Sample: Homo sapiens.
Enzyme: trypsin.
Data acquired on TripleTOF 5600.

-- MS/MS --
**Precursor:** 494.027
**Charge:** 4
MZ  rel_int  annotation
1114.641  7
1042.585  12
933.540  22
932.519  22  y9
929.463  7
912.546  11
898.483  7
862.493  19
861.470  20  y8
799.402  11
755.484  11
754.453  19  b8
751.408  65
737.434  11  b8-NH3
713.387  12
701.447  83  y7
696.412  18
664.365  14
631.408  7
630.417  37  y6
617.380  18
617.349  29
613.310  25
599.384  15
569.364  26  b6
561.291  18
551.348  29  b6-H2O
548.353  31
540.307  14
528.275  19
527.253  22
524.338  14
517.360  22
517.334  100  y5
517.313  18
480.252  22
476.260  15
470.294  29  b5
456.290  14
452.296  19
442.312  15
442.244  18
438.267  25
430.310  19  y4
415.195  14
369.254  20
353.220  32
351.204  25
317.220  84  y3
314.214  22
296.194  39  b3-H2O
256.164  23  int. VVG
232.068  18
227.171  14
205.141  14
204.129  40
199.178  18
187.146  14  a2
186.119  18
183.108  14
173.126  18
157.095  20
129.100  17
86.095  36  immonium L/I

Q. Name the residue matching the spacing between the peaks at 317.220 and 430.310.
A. Between the peaks lies a gap of 113.090, matching leucine or isoleucine (L/I), for which the residue mass is 113.084.

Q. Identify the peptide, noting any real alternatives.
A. ITVVGVGQVGMAC[Carbamidomethyl]AISILGK (99%)

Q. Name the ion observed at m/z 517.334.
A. The signal at m/z 517.334 corresponds to y5, namely the last 5 residues (SILGK), charge 1+.

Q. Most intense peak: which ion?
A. The ion y5 gives the peak at m/z 517.334; it corresponds to the last 5 residues (SILGK), charge 1+.

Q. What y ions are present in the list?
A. y3, y4, y5, y6, y7, y8 and y9.